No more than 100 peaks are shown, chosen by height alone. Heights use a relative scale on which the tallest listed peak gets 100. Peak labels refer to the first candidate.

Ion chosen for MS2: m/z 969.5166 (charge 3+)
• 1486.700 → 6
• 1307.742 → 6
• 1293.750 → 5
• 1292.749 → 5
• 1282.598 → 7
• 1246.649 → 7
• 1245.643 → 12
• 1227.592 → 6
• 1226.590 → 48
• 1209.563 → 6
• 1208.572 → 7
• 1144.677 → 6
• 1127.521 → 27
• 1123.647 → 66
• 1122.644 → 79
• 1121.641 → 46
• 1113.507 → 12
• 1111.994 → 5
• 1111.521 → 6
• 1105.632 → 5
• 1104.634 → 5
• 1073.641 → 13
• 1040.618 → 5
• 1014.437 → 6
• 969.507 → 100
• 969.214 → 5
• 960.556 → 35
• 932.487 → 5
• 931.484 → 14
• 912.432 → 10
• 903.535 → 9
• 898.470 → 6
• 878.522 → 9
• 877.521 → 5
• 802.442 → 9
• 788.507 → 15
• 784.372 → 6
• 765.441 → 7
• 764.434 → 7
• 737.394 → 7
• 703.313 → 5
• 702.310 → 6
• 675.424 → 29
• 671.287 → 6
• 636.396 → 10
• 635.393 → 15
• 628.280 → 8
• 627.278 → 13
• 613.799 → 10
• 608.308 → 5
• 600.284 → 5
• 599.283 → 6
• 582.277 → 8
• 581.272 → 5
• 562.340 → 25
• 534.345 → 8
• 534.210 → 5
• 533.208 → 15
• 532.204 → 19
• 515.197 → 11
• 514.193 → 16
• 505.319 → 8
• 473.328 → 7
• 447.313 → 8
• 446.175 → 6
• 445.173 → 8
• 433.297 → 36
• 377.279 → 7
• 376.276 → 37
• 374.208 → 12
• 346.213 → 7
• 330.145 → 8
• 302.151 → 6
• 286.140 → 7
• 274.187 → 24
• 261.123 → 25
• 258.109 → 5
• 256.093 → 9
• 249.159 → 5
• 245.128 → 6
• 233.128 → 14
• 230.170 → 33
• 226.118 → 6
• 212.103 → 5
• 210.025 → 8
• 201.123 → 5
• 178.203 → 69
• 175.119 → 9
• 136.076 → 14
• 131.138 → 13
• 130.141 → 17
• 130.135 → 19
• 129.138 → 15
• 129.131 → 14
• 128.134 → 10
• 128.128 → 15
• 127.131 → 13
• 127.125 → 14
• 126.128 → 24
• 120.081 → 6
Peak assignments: reporter ion 126.13, reporter ion 127.13, reporter ion 127.13, reporter ion 128.13, reporter ion 128.13, reporter ion 129.13, reporter ion 129.14, reporter ion 130.14, reporter ion 130.14, reporter ion 131.14, imm(Y) 136.08, intact tag 230.17, int IGD 286.14, int PYI 374.21, y1 376.28, y1 M+1 377.28, y2 433.30, y3 562.34, int PYIYA 608.31, int PVTDEE 671.29, y4 675.42, b7 784.37, y5 788.51, y6 903.54, b8 912.43, y7 960.56, precursor^3+ 969.51, y8 1073.64, b10 1127.52, y9 1144.68, b11-H2O 1208.57, b11 1226.59, b11 M+1 1227.59, y10 1307.74, b13 1486.70
Proposed peptide: IPVTDEEQTNVPYIYAIGDILEGK(tmt) - near certain, 99%
Modifications: a TMT 6/10/11-plex tag on K24 | Calculated monoisotopic mass: 2905.5164 Da | Mass error: +4.0 ppm | Explained intensity: 46% | Bonds covered: 15 of 23 | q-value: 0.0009 | Measured neutral mass: 2905.528 Da

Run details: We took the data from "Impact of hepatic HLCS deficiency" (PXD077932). The sample was obtained from Mus musculus. Experimental condition: run type: fraction series; material: liver; genotype: Hlcs floxed; time: 24 h fasted; tmt mix: eGFP-injected control and iCre-injected Hlcs liver knockout; fraction: 2. The digesting enzyme was trypsin. MS2 spectra: HCD, acquired on Orbitrap Fusion Lumos.